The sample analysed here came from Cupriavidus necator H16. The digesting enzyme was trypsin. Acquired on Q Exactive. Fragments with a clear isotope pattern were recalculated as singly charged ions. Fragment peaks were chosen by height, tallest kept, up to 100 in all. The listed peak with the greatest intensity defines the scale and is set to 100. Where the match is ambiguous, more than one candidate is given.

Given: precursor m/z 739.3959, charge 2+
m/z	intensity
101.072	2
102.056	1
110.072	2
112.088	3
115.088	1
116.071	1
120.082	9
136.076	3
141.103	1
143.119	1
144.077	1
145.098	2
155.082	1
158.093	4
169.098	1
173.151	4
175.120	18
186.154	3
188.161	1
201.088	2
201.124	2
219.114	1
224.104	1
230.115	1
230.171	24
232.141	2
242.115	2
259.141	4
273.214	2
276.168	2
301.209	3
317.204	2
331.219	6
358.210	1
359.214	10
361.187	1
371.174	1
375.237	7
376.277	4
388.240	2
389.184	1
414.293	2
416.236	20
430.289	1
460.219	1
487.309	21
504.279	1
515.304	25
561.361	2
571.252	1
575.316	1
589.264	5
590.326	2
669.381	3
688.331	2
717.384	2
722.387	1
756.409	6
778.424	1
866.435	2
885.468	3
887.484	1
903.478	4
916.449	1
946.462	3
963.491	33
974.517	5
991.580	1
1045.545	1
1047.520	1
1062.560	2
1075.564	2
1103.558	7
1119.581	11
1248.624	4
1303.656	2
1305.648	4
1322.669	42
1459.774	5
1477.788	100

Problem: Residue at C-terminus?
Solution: Arginine, i.e. R.

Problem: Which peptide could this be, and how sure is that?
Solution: (tmt)-EGVPGSFAEVTR [near certain]

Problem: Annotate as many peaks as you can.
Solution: 102.06 [E immonium], 112.09 [R-17 immonium], 120.08 [F immonium], 155.08 [PG internal], 158.09 [y1-17], 175.12 [y1], 201.09 [AE internal], 201.12 [VT internal], 219.11 [FA internal], 224.10 [PGS-18 internal], 230.17 [tag ion], 242.12 [PGS internal], 259.14 [y2-17], 276.17 [y2], 331.22 [a1], 358.21 [y3-17], 359.21 [b1], 375.24 [y3], 388.24 [a2], 389.18 [PGSF internal], 416.24 [b2], 460.22 [PGSFA internal], 487.31 [a3], 504.28 [y4], 515.30 [b3], 575.32 [y5], 589.26 [PGSFAE internal], 669.38 [b5], 722.39 [y6], 756.41 [b6], 866.44 [y8], 885.47 [b7-18], 903.48 [b7], 946.46 [y9-17], 963.49 [y9], 974.52 [b8], 1062.56 [y10], 1075.56 [a9], 1103.56 [b9], 1119.58 [y11], 1477.79 [p]

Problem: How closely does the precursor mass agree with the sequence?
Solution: The error is -0.2 ppm, given a calculated m/z of 739.3961.